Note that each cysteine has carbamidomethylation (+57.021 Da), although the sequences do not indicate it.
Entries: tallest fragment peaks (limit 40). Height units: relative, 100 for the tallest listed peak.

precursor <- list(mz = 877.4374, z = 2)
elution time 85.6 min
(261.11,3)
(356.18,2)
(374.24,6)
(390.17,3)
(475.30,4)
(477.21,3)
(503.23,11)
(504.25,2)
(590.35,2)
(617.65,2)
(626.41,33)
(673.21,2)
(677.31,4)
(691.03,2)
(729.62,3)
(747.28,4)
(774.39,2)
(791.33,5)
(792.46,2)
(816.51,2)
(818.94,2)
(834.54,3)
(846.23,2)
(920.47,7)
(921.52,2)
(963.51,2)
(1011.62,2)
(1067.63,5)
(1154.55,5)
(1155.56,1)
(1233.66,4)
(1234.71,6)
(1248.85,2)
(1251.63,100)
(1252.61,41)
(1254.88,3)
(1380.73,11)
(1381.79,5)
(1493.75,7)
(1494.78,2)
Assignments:
m/z 477.21: y4
m/z 590.35: y5 +L
m/z 677.31: y6 +S
m/z 791.33: y7 +N
m/z 920.47: y8 +E
m/z 1067.63: y9 +F
m/z 1154.55: y10 +S
m/z 1251.63: y11 +P
m/z 626.41: y11^2+
m/z 1380.73: y12 +E
m/z 691.03: y12^2+
m/z 1493.75: y13 +L
m/z 747.28: y13^2+
m/z 261.11: b2 +FL
m/z 374.24: b3 +L
m/z 503.23: b4 +E
m/z 834.54: b7 +PSF
m/z 963.51: b8 +E
m/z 774.39: y7-NH3
m/z 1233.66: y11-H2O
m/z 1234.71: y11-NH3
m/z 356.18: b3-H2O
m/z 816.51: b7-H2O
m/z 475.30: a4
m/z 504.25: b4 isotope
m/z 792.46: y7 isotope
m/z 921.52: y8 isotope
m/z 1155.56: y10 isotope
m/z 1252.61: y11 isotope
m/z 1381.79: y12 isotope
m/z 1494.78: y13 isotope
Best candidate: FLLEPSFENSLNTDK
How sure: very high
Modifications: none
Elemental formula: C79H120N18O27
Share of listed intensity explained: 93%
Cleavages seen: 10 of 14
From protein: Uncharacterized protein (mhp107, Q601U4)
Location: 968-982
Organism: Mesomycoplasma hyopneumoniae
Precursor neutral mass: 1752.860 Da
Order not fixed by the main ion series: F1-L2, N12-K15

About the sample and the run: Species in the dataset: Mesomycoplasma hyopneumoniae 232 and Mycoplasma feriruminatoris. Proteins were subjected to digestion with trypsin. Fragmentation: CID; instrument: LTQ Orbitrap Velos. MS2 resolution: low (0.5 m/z tolerance).